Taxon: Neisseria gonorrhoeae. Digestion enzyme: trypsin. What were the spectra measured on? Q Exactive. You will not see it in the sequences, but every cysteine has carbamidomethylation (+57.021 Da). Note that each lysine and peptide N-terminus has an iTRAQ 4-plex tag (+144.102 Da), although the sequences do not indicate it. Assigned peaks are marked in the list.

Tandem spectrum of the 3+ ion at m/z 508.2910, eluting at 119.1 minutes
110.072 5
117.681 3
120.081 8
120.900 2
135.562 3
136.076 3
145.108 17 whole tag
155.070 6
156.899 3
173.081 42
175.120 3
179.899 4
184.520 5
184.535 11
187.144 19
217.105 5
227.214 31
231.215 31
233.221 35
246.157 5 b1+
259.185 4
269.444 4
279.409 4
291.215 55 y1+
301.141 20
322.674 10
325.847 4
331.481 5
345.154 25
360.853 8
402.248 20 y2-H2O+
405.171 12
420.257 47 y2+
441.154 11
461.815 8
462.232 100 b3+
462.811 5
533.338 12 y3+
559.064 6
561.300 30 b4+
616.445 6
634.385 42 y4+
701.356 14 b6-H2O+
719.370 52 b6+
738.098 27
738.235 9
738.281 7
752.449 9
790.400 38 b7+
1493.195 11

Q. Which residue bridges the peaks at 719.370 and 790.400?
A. Gap 71.030: alanine (A), residue mass 71.037.

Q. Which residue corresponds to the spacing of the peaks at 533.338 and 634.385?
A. Difference 101.047, in line with threonine (T) (residue mass 101.048).

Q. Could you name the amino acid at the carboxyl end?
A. Residue: lysine (K).

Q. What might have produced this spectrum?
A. TTDVTGAVTLEK
P(correct): 0.99
Alternative assignments: none found

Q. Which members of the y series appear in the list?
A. y1, y2, y3 and y4.

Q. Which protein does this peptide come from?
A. Elongation factor Tu (tuf1, Q5F5Q8), residues 335 to 346.

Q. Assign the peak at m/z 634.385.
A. Ion: y4+. m/z: 634.385. Corresponds to the last 4 residues (TLEK), charge 1+.